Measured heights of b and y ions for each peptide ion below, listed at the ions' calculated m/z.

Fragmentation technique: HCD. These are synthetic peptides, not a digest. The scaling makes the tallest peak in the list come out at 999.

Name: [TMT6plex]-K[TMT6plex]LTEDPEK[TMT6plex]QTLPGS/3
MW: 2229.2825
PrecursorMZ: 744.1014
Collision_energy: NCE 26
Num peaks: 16
260.124 455 y3
294.218 13 b1^2+
350.760 13 b2^2+
373.208 51 y4
401.284 25 b3^2+
465.805 63 b4^2+
523.318 999 b5^2+
593.337 13 y9^2+
636.366 38 b7^2+
814.995 38 b8^2+
879.024 51 b9^2+
929.548 139 b10^2+
959.572 13 y7
986.090 392 b11^2+
1045.629 63 b5
1185.668 202 y9

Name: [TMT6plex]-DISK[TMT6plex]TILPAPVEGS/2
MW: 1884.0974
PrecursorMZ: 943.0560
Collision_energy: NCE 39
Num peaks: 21
106.050 50 y1
163.071 20 y2
292.114 60 y3
345.197 220 b1
391.182 20 y4
458.281 80 b2
488.235 220 y5
559.272 10 y6
615.397 999 b7^2+
656.325 30 y7
663.924 140 b8^2+
699.442 300 b9^2+
747.968 10 b10^2+
769.409 20 y8
797.503 20 b11^2+
902.571 120 b4
1003.619 220 b5
1116.703 170 b6
1229.787 170 b7
1326.840 10 b8
1397.877 30 b9

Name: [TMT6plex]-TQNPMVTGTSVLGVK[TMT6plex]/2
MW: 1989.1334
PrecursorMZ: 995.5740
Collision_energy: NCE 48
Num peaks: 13
331.218 889 b1
376.276 609 y1
459.276 729 b2
475.344 150 y2
532.366 330 y3
573.319 999 b3
645.450 160 y4
670.372 260 b4
744.518 40 y5
801.413 280 b5
900.481 90 b6
1001.529 30 b7
1058.550 20 b8

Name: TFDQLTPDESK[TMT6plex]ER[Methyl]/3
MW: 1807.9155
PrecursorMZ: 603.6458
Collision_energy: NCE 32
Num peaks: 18
189.135 90 y1
249.123 250 b2
338.221 10 y3^2+
364.150 140 b3
381.737 50 y4^2+
446.258 230 y5^2+
492.209 50 b4
503.772 40 y6^2+
552.298 889 y7^2+
602.822 989 y8^2+
605.293 30 b5
659.364 629 y9^2+
723.393 300 y10^2+
780.907 999 y11^2+
854.441 30 y12^2+
891.510 10 y5
1103.589 110 y7
1204.637 30 y8

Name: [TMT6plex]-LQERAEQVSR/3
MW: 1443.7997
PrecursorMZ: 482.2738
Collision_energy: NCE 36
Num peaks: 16
175.119 999 y1
262.151 130 y2
343.254 200 b1
361.219 110 y3
378.732 210 b4^2+
423.233 260 y7^2+
471.313 200 b2
478.772 290 b6^2+
489.278 330 y4
542.801 529 b7^2+
551.784 70 y9^2+
592.335 220 b8^2+
600.355 150 b3
618.321 200 y5
635.851 260 b9^2+
689.358 270 y6

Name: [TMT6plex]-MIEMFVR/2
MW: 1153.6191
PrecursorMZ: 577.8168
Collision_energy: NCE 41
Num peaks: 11
175.119 839 y1
274.187 80 y2
361.211 350 b1
421.256 50 y3
474.295 240 b2
552.296 290 y4
603.337 999 b3
681.339 100 y5
734.378 759 b4
794.423 170 y6
881.446 260 b5

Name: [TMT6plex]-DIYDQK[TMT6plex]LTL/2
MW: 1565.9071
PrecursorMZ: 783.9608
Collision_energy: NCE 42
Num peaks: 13
132.102 10 y1
345.197 999 b1
458.281 420 b2
611.348 210 b6^2+
621.345 180 b3
667.890 80 b7^2+
703.492 110 y4
736.371 679 b4
831.550 160 y5
864.430 210 b5
946.577 60 y6
1109.640 60 y7
1222.724 40 y8

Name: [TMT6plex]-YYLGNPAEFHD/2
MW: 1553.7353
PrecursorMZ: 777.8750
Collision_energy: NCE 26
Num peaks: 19
271.104 919 y2
393.234 90 b1
418.172 470 y3
547.215 120 y4
556.297 100 b2
618.252 20 y5
669.381 160 b3
711.356 360 b10^2+
715.305 270 y6
726.402 110 b4
829.348 30 y7
840.445 999 b5
886.369 80 y8
937.498 40 b6
999.453 30 y9
1008.535 280 b7
1137.578 979 b8
1162.516 60 y10
1284.646 839 b9